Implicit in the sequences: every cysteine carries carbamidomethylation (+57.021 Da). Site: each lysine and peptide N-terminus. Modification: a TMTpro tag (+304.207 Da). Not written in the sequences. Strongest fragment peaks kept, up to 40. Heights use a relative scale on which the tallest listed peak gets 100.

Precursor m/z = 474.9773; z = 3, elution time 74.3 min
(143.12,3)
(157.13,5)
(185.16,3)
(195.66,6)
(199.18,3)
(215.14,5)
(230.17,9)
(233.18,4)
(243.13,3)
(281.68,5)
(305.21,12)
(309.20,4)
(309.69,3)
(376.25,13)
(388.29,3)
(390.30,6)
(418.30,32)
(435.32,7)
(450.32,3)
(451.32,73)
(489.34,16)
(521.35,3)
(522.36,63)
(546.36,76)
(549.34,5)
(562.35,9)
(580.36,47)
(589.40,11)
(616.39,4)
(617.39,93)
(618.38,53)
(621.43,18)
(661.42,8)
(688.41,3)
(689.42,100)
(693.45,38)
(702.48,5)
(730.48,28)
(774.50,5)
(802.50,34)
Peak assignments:
451.32	y1 +K
580.36	y2 +E
693.45	y3 +L
418.30	b1 +I
546.36	b2 +Q
617.39	b3 +A
730.48	b4 +I
562.35	y2-H2O
281.68	y2-H2O^2
390.30	a1
589.40	a3
702.48	a4
215.14	int. LE-CO
243.13	int. LE
305.21	cleaved tag
Peptide candidates:
1. IQAILEK	toss-up
2. LQALLEK	toss-up
Measured neutral mass: 1421.910 Da

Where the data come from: Material from Rattus norvegicus was analysed. The sample: material: hippocampus; time: young adult (8 weeks old at start); tmt mix: ethanol gavage and water gavage rats; fraction: 14. Cleavage enzyme: trypsin. Acquired on Q Exactive HF.